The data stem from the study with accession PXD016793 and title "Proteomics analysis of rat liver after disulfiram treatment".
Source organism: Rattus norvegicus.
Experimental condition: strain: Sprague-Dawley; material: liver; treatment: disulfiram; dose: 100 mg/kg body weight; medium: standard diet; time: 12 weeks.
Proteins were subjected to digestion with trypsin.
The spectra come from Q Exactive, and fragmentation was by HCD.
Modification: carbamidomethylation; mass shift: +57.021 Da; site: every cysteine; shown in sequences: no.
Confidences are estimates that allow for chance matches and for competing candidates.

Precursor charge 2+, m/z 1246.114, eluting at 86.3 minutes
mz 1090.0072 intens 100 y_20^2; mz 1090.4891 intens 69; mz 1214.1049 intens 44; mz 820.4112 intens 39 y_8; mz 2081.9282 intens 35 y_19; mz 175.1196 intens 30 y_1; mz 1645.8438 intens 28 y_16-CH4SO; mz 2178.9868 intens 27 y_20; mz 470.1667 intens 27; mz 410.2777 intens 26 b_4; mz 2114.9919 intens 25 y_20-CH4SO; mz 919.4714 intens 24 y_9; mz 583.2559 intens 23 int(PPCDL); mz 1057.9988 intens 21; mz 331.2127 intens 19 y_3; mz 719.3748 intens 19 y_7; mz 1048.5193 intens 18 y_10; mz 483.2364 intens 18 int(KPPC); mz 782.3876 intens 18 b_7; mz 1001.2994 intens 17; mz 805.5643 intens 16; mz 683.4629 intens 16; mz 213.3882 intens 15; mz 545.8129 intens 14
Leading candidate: ALKPPCDLSM(+15.99)QSVEVTGTTEGVR (90%)
PTMs: oxidation on M10
Elemental formula: C103H175N29O38S2
Share of listed intensity explained: 65%
Bond coverage: 9 of 22
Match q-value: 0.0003